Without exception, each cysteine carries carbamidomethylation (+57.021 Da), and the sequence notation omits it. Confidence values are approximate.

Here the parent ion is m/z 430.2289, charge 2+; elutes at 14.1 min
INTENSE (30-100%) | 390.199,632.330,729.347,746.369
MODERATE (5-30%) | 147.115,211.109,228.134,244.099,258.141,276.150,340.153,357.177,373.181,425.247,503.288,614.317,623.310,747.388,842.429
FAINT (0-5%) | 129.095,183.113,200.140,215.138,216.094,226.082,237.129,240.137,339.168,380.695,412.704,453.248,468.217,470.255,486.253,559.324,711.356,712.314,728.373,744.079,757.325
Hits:
#1 LNEINEK [99%]
PTMs: none | Error: -1.7 ppm | Bonds covered: 6 of 6 | Neutral mass: 858.443 Da
Fragment ions: 147.12 (y(1)) | 276.15 (y(2)) | 390.20 (y(3)) | 503.29 (y(4)) | 632.33 (y(5)) | 746.37 (y(6)) | 228.13 (b(2)) | 357.18 (b(3)) | 470.26 (b(4)) | 258.14 (y(2)-H2O) | 373.18 (y(3)-NH3) | 486.25 (y(4)-NH3) | 614.32 (y(5)-H2O) | 728.37 (y(6)-H2O) | 729.35 (y(6)-NH3) | 211.11 (b(2)-NH3) | 339.17 (b(3)-H2O) | 340.15 (b(3)-NH3) | 453.25 (b(4)-NH3) | 200.14 (a(2))

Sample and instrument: The protein sample was treated with trypsin for digestion.